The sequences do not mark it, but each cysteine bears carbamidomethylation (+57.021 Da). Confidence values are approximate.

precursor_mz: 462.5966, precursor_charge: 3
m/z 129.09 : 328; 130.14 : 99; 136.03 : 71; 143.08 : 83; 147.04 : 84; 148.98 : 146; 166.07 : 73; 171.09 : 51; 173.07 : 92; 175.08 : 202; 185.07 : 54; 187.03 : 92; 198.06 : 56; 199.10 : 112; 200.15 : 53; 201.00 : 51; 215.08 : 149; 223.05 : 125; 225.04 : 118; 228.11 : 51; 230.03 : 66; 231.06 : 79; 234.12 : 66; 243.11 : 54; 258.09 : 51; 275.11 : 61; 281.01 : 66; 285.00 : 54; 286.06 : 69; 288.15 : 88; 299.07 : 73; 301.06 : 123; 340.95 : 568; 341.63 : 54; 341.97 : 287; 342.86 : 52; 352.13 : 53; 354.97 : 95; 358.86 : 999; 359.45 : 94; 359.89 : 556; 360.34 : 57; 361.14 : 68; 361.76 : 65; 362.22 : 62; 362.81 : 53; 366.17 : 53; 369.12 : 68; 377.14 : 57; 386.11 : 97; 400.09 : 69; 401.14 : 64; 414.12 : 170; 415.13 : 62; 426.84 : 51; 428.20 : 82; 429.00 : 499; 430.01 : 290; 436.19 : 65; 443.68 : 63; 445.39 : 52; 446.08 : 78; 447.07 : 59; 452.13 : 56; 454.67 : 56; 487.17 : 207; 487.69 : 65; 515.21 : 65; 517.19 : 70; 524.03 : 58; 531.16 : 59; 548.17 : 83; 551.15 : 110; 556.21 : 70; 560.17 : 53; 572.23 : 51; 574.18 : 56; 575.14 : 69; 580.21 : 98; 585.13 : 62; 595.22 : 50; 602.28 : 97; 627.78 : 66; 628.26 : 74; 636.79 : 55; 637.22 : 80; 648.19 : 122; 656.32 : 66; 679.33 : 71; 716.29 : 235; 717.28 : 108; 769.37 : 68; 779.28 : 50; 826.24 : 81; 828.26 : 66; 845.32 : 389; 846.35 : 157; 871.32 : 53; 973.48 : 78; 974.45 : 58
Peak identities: 175.08 = y1+ +R, 288.15 = y2+ +L, 515.21 = y4+ +NL, 602.28 = y5+ +S, 716.29 = y6+ +N, 358.86 = y6++, 845.32 = y7+ +E, 973.48 = y8+ +K, 487.17 = y8++, 637.22 = y11++ +EGI, 243.11 = b2+ +LE, 871.32 = b8+, 225.04 = b2-H2O+, 215.08 = a2+, 717.28 = y6+ M+1, 846.35 = y7+ M+1, 974.45 = y8+ M+1
Best candidate: LEGIKENSNLLR - near certain
Formula: C59H104N18O20; Explained intensity: 28%; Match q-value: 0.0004; Protein's organism: Trichodesmium erythraeum; Precursor neutral mass: 1384.768 Da

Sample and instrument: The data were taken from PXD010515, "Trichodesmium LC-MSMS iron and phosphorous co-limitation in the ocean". Sample species: Trichodesmium erythraeum IMS101. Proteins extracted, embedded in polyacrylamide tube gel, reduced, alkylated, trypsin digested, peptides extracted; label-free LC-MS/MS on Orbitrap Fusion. Sample conditions: strain: IMS101. Proteins were cut into peptides with trypsin. Acquisition was done on Orbitrap Fusion. Fragment masses are of low resolution, good to about 0.5 m/z.